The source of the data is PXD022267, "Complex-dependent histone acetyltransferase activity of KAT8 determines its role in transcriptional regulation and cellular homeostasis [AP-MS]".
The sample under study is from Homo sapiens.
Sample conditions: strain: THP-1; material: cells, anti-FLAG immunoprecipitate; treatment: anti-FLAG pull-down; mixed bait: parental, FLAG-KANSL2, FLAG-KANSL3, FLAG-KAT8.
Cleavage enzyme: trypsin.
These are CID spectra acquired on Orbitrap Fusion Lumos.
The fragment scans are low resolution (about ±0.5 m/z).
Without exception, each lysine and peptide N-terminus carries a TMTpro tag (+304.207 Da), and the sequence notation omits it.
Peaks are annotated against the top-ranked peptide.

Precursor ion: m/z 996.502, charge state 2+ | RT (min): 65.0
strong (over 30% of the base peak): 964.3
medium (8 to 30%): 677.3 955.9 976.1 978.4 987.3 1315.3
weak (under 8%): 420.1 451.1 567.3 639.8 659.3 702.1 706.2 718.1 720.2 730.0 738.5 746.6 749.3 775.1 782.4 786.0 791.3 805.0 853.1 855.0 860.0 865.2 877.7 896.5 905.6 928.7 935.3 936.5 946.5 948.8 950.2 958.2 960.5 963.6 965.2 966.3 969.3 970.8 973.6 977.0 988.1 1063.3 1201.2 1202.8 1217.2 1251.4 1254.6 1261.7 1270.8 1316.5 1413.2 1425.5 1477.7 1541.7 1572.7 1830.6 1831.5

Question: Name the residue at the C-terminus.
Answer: It is lysine (K).

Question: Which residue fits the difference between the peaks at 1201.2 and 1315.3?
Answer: It works out to 114.1, which fits asparagine (N) (residue mass 114.0).

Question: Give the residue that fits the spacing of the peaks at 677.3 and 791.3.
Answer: Observed 114.0, residue mass 114.0, matched to asparagine (N).

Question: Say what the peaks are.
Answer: 451.1 -> y_1+ | 677.3 -> y_3+ | 791.3 -> y_4+ | 1063.3 -> y_7+ | 1425.5 -> y_10+ | 1572.7 -> y_11+ | 420.1 -> b_1+ | 567.3 -> b_2+ | 782.4 -> b_4+ | 1201.2 -> b_8+ | 1315.3 -> b_9+ | 659.3 -> y_3-H2O+ | 987.3 -> p-H2O++ | 1316.5 -> b_9+ iso1

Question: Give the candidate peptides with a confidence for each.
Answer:
1. DFSQM(ox)ASNNPEK - 99%

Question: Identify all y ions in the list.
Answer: y1, y3, y4, y7, y10 and y11.

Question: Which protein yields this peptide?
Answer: Arf-GAP with coiled-coil, ANK repeat and PH domain-containing protein 2 (ACAP2, Q15057), residues 756 to 767.